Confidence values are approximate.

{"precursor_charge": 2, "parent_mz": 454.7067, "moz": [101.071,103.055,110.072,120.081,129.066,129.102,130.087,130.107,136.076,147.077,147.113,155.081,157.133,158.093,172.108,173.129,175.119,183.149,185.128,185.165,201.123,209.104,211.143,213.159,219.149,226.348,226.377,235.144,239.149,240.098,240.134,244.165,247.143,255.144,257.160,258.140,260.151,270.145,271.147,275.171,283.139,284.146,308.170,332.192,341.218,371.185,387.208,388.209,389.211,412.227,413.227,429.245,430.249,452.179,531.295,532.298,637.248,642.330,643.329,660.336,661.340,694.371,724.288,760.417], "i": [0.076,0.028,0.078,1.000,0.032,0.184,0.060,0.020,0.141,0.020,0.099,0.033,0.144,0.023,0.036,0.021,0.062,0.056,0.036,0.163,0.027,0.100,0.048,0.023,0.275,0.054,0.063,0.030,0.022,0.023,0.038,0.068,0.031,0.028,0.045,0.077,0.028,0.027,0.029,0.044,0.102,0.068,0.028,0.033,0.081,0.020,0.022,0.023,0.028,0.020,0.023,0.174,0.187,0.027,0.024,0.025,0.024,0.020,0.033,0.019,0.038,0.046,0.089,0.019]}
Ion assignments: y1 175.119 | y4 452.179 | y6 637.248 | y7 724.288 | b2 185.128 | y1-NH3 158.093 | a2 157.133 | a3 244.165 | immonium Q 101.071
Putative IDs:
1) ALSGQAGC[Methylthio]R, 0.90
Modifications: methylthio (MMTS) blocking on C8
Elemental formula: C34H61N13O12S2
Bond coverage: 4 of 8
Species: Homo sapiens
Residues whose order the peaks leave open: A1-L2, G4-Q5, A6-C8

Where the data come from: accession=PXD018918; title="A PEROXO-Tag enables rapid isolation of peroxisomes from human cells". Sampled organism(s): Homo sapiens. Sample conditions: strain: HEK293T; material: whole-cell lysate; extract: none (whole-cell digest); pool: Control-PEROXO and HA-PEROXO cells combined, high pH fractionated. Protease used: trypsin. MS/MS acquired on Q Exactive HF-X.